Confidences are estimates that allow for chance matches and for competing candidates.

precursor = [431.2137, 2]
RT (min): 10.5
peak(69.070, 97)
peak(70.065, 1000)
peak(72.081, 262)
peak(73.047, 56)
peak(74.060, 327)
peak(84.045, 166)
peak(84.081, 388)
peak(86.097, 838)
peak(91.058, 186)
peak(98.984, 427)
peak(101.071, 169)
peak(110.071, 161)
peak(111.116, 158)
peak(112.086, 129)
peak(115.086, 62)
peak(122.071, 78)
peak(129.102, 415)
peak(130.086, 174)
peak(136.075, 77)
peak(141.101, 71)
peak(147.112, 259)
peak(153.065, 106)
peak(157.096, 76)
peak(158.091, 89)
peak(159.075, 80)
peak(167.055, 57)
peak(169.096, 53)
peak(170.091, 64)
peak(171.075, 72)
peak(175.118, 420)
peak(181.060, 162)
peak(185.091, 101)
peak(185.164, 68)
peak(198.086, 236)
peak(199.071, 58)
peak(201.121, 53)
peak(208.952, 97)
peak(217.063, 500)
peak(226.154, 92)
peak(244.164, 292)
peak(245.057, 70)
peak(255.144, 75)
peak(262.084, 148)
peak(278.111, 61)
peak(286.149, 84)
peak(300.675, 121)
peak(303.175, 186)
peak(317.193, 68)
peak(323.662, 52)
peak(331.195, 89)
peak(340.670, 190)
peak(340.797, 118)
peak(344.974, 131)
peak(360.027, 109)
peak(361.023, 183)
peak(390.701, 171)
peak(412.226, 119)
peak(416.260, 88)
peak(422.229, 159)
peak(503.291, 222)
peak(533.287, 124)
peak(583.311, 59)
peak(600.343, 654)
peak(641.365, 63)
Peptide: M[Oxidation]NPSLQR
Confidence: 0.99
Formula: C34H60N12O12S
Calculated mass: 860.4174 Da
Backbone bonds with an ion: 5 of 6
From protein: Uncharacterized protein (NITMOv2_0252, A0A0K2G6U1)
What each peak is:
y1: 175.118
y2: 303.175
y3: 416.260
y4: 503.291
y5: 600.343
y5^2: 300.675
b2: 262.084
y1-17: 158.091
y2-17: 286.149
y5-17: 583.311
b2-64: 198.086
b2-17: 245.057
imm(P): 70.065
imm(Q-17): 84.045
imm(L/I): 86.097
imm(Q): 101.071
imm(R-17): 112.086

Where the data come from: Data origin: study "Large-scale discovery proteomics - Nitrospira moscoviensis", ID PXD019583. The sample originates from Nitrospira moscoviensis. Experimental condition: run type: fraction series; strain: M-1; genome: NZ_CP011801.1; material: cells; medium: NOB mineral salts medium with nitrite; setting: membrane bioreactor, steady state; extract: soluble protein fraction, high pH reversed-phase fractionated; fraction: high pH fraction 2. The protease used was trypsin. For these measurements the instrument was Q Exactive.